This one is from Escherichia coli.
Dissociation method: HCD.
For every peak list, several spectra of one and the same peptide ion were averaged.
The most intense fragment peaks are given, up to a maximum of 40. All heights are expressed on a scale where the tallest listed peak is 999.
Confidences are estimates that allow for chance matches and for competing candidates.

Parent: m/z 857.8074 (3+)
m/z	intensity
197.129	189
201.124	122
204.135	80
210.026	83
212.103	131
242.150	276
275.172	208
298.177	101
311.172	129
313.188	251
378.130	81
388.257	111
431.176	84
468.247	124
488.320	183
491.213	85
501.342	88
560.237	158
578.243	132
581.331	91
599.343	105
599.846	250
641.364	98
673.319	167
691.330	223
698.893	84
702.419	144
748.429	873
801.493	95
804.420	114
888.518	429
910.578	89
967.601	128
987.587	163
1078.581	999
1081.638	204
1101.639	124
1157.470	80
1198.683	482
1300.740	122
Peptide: NGKLTGMAFRVPTPNVSVVDLTVR
How sure: fairly confident
Alternative assignments: none
Modified residues: none; Chemical formula: C113H191N33O33S; Backbone bonds with an ion: 9 of 23; Protein match: Glyceraldehyde-3-phosphate dehydrogenase A (gapA, P0A9B2); Stretches of unproven order: N1-R10, P12-T13, V19-D20, L21-R24
Fragment annotation: 298.177 is int. VPT, 311.172 is int. PNV, 488.320 is y4, 599.846 is y11 2+, 641.364 is y12-H2O 2+, 698.893 is y13 2+, 702.419 is y6, 748.429 is y14 2+, 801.493 is y7, 888.518 is y8, 987.587 is y9, 1101.639 is y10, 1198.683 is y11